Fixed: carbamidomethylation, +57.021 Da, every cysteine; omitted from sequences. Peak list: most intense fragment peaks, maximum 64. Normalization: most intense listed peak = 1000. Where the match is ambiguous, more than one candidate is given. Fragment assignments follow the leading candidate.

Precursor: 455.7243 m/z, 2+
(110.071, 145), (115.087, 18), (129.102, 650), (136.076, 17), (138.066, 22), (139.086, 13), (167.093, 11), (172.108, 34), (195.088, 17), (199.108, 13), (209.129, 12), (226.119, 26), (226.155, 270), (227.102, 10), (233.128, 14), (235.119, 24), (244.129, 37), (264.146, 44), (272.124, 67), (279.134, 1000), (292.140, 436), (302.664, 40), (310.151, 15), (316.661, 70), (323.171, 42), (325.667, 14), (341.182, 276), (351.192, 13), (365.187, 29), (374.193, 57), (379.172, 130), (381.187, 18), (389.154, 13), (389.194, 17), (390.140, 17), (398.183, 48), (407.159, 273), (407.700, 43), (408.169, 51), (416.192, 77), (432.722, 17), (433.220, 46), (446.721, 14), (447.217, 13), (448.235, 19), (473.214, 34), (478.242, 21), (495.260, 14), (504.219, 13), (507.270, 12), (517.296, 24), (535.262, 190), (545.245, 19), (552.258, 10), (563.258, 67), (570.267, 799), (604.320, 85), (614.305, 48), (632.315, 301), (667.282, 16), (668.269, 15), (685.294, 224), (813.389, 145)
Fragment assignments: 279.134 y2 | 416.192 y3 | 473.214 y4 | 570.267 y5 | 685.294 y6 | 813.389 y7 | 226.155 b2 | 341.182 b3 | 495.260 b5 | 632.315 b6 | 316.661 b6²⁺ | 365.187 b7²⁺ | 398.183 y3-H2O | 667.282 y6-H2O | 209.129 b2-NH3 | 323.171 b3-H2O | 614.305 b6-H2O | 604.320 a6 | 446.721 precursor-H2O²⁺ | 167.093 int(GH-CO) | 195.088 int(GH) | 235.119 int(HP) | 244.129 int(KD) | 292.140 int(PGH) | 389.194 int(PGHP) | 110.071 Imm-H | 136.076 Imm-Y
Top hit: PKDPGHPY (confidence 99%)
Mods: none
Formula: C42H59N11O12
Calculated mass: 909.4345 Da
Precursor mass error: -0.5 ppm
Backbone bonds with an ion: 7 of 7
Precursor neutral mass: 909.434 Da

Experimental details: Sample details: run type: standard. Fragmented by HCD. Sample: chemically synthesised peptides.